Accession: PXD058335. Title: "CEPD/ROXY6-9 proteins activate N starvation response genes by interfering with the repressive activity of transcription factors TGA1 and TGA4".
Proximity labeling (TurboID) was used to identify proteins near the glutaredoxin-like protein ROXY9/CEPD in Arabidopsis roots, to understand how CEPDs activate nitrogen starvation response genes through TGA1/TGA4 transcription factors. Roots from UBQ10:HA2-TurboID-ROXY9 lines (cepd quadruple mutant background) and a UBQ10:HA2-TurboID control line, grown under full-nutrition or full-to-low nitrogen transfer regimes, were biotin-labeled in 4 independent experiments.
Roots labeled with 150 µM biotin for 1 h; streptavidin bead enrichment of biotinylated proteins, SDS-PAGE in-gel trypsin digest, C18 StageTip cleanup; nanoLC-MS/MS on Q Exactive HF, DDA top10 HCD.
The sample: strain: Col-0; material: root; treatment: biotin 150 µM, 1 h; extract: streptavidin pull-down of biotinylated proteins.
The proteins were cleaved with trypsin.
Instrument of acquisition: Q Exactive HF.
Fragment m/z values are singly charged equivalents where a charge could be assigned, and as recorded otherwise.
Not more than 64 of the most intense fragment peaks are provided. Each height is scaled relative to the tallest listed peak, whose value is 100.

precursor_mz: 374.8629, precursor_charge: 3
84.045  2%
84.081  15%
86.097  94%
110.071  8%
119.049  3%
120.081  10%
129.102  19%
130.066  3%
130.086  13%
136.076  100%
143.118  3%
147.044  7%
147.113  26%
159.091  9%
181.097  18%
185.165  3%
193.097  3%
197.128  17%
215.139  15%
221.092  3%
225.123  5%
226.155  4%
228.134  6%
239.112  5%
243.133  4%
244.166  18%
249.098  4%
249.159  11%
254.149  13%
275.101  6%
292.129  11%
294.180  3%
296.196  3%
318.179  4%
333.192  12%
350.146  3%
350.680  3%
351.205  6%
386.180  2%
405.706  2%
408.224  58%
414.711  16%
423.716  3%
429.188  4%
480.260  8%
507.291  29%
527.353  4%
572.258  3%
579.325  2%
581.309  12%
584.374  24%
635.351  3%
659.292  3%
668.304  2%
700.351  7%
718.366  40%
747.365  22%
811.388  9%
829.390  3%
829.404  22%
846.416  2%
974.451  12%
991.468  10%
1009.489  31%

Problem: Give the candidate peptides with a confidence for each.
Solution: IYQHTFWK
Certainty: very strong, 99%

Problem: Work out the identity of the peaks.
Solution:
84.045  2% [imm(Q-17)]
84.081  15% [imm(K-17)]
86.097  94% [imm(L/I)]
110.071  8% [imm(H)]
119.049  3% [none]
120.081  10% [imm(F)]
129.102  19% [y1-18]
130.066  3% [none]
130.086  13% [y1-17]
136.076  100% [imm(Y)]
143.118  3% [none]
147.044  7% [none]
147.113  26% [y1]
159.091  9% [imm(W)]
181.097  18% [none]
185.165  3% [none]
193.097  3% [none]
197.128  17% [none]
215.139  15% [none]
221.092  3% [none]
225.123  5% [none]
226.155  4% [none]
228.134  6% [none]
239.112  5% [int HT]
243.133  4% [none]
244.166  18% [none]
249.098  4% [none]
249.159  11% [a2]
254.149  13% [none]
275.101  6% [none]
292.129  11% [int YQ]
294.180  3% [none]
296.196  3% [none]
318.179  4% [none]
333.192  12% [y2]
350.146  3% [none]
350.680  3% [y5-18^2]
351.205  6% [none]
386.180  2% [int HTF]
405.706  2% [none]
408.224  58% [none]
414.711  16% [y6-18^2]
423.716  3% [y6^2]
429.188  4% [int YQH]
480.260  8% [y3]
507.291  29% [none]
527.353  4% [none]
572.258  3% [int HTFW]
579.325  2% [none]
581.309  12% [y4]
584.374  24% [none]
635.351  3% [none]
659.292  3% [none]
668.304  2% [none]
700.351  7% [y5-18]
718.366  40% [y5]
747.365  22% [none]
811.388  9% [none]
829.390  3% [none]
829.404  22% [y6-17]
846.416  2% [y6]
974.451  12% [none]
991.468  10% [y7-18]
1009.489  31% [y7]

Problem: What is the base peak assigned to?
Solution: The peak at m/z 136.076 belongs to imm(Y), i.e. the immonium ion of tyrosine.

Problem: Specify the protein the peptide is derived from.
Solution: Pre-mRNA-splicing factor 38 (PRP38, Q8LB54), residues 29 to 36 (not unique: other genes encoding it, 1).

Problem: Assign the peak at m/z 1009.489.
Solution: It is y7 at m/z 1009.489: the last 7 residues (YQHTFWK), charge 1+.